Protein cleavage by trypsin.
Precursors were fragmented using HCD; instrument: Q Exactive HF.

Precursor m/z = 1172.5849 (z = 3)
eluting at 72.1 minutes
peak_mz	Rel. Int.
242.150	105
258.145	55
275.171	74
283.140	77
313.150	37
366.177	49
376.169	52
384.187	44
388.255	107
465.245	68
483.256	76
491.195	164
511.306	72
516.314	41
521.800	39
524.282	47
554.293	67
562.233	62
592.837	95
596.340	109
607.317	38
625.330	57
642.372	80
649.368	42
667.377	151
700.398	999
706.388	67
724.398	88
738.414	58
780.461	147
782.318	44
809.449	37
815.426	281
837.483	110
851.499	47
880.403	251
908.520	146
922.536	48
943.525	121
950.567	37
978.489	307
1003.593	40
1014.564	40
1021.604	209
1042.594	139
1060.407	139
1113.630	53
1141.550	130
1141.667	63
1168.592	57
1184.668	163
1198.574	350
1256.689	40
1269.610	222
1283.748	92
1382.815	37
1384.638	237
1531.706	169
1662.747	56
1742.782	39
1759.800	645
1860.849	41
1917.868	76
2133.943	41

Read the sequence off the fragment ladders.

In neutral form, the 3+ precursor at m/z 1172.5849 has a mass of 3514.733 Da.

Reading from the C-terminal end, the y series starts at water plus a proton (19.018):
y2 275.171: +256.153 = a gap that may be K + Q (this step gives no order)
y3 388.255: +113.084 = L/I
y4 516.314: +128.059 = Q
y6 700.398: +184.084 = a gap that may be P + S (this step gives no order)
y7 815.426: +115.028 = D
y8 978.489: +163.063 = Y
y9 1141.550: +163.061 = Y
y10 1198.574: +57.024 = G
y11 1269.610: +71.036 = A
y12 1384.638: +115.028 = D
y13 1531.706: +147.068 = F
y14 1662.747: +131.041 = M
y15 1759.800: +97.053 = P
y16 1860.849: +101.049 = T
y17 1917.868: +57.019 = G
y19 2133.943: +216.075 = a gap that may be D + T, or E + S (this step gives no order)
Gap from the last y ion to MH+: 1381.80 = a gap (residues unknown)

b series, reading in from the N-terminus, initial value a proton (1.007):
b ion 242.150: +241.143 = a gap that may be L/I + Q (this step gives no order)
b ion 524.282: +282.132 = a gap (residues unknown)
b ion 625.330: +101.048 = T
b ion 724.398: +99.068 = V
b ion 837.483: +113.085 = L/I
b ion 908.520: +71.037 = A
b ion 1021.604: +113.084 = L/I
b ion 1184.668: +163.064 = Y
b ion 1382.815: +198.147 = a gap consistent with V + V

Together the steps give (241.143 Da)(282.132 Da)TVLALY(198.147 Da)(216.075 Da)GTPMFDAGYYD(184.084 Da)QL(256.153 Da), with each open stretch written as its mass. Leu and Ile weigh the same, so both are written L.

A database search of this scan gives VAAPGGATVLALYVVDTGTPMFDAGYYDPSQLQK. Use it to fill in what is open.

241.143: VAA, 241.143 by calculation
282.132: PGGA, 282.133 by calculation
198.147: VV, 198.137 by calculation
216.075: DT, 216.075 by calculation
184.084: PS, 184.085 by calculation
256.153: QK, 256.154 by calculation
Calculated mass 3514.733 Da; observed 3514.733 Da.

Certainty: firm, 99%
Ion assignments: 242.150 [b3]; 258.145 [y2-NH3]; 275.171 [y2]; 283.140 [int. APGG]; 313.150 [int. PSQ]; 376.169 [int. PMF]; 384.187 [int. PGGAT]; 388.255 [y3]; 483.256 [int. PGGATV]; 491.195 [int. PMFD]; 516.314 [y4]; 524.282 [b7]; 554.293 [int. PSQLQ]; 562.233 [int. PMFDA]; 607.317 [b8-H2O]; 625.330 [b8]; 700.398 [y6]; 706.388 [b9-H2O]; 724.398 [b9]; 815.426 [y7]; 837.483 [b10]; 880.403 [y15²⁺]; 908.520 [b11]; 978.489 [y8]; 1003.593 [b12-H2O]; 1021.604 [b12]; 1141.550 [y9]; 1184.668 [b13]; 1198.574 [y10]; 1269.610 [y11]; 1382.815 [b15]; 1384.638 [y12]; 1531.706 [y13]; 1662.747 [y14]; 1742.782 [y15-NH3]; 1759.800 [y15]; 1860.849 [y16]; 1917.868 [y17]; 2133.943 [y19]